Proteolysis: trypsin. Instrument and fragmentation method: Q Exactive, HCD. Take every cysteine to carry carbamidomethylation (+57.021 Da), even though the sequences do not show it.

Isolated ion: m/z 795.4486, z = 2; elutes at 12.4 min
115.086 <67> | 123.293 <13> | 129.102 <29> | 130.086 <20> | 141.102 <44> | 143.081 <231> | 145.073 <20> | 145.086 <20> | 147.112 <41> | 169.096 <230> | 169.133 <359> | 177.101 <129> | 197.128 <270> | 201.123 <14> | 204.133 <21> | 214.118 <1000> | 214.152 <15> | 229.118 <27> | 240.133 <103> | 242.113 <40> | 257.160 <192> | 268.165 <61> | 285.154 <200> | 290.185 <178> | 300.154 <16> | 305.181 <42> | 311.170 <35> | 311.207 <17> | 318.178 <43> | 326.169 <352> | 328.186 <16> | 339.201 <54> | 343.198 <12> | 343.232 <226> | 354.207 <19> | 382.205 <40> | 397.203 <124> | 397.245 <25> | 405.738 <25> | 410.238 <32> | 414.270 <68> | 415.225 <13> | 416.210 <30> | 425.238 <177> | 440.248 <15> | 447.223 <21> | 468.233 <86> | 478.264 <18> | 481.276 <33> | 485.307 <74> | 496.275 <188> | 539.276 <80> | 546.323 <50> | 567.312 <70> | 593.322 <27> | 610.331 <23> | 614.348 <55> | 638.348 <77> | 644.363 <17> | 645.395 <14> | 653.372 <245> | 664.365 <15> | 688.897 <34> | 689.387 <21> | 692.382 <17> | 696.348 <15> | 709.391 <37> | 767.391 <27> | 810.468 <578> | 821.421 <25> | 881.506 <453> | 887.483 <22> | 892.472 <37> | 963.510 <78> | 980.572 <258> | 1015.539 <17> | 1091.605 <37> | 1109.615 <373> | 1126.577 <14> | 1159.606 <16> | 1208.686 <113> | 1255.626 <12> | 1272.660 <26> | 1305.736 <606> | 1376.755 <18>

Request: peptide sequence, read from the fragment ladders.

From precursor m/z 795.4486 and charge 2+, the neutral mass comes to 1588.883 Da.

Starting from water plus a proton (19.018), the y series reads from the C-terminus:
y1 147.112: +128.094 = K
y3 343.232: +196.120 = a gap that could be P + V
y4 414.270: +71.038 = A
y5 485.307: +71.037 = A
y6 614.348: +129.041 = E
y8 810.468: +196.120 = a gap that could be P + V
y9 881.506: +71.038 = A
y10 980.572: +99.066 = V
y11 1109.615: +129.043 = E
y12 1208.686: +99.071 = V
y13 1305.736: +97.050 = P
From the end of the y ladder to the whole peptide (MH+): 284.15 = a gap that could be Q + R

b series | from N-terminus | start H+ (1.007):
b2 143.081: +142.074 = a gap consistent with A + A
b3 214.118: +71.037 = A
b4 285.154: +71.036 = A
b5 382.205: +97.051 = P
b6 481.276: +99.071 = V
b8 709.391: +228.115 = a gap that could be D + L/I, or E + V

Reading, N- to C-terminus: [142.074]AAPVEVA[196.120]EAA[196.120]K (unresolved stretches are given as masses).

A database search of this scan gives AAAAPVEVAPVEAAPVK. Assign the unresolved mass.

AA weighs 142.074, for the gap of 142.074.
PV weighs 196.121, for the gap of 196.120.
PV weighs 196.121, for the gap of 196.120.
Whole peptide: calculated 1588.882 Da, measured 1588.883.

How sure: 99%
Peak assignments: 115.09: a2, 129.10: y1-18, 130.09: y1-17, 141.10: internal AP-28, 143.08: b2, 147.11: y1, 169.10: internal AP, 169.13: internal PV-28, 197.13: internal PV, 201.12: internal VE-28, 214.12: b3, 229.12: internal VE, 240.13: internal AAP, 257.16: a4, 268.17: internal APV, 285.15: b4, 300.15: internal EVA, 311.17: internal AAAP, 326.17: internal PVE, 328.19: internal VEV, 339.20: internal AAPV, 343.23: y3, 382.21: b5, 397.25: y4-17, 405.74: y8^2, 414.27: y4, 425.24: internal PVEV, 481.28: b6, 485.31: y5, 496.28: internal PVEVA, 614.35: y6, 644.36: y13-18^2, 653.37: y13^2, 688.90: y14^2, 709.39: b8, 810.47: y8, 881.51: y9, 980.57: y10, 1091.61: y11-18, 1109.62: y11, 1208.69: y12, 1305.74: y13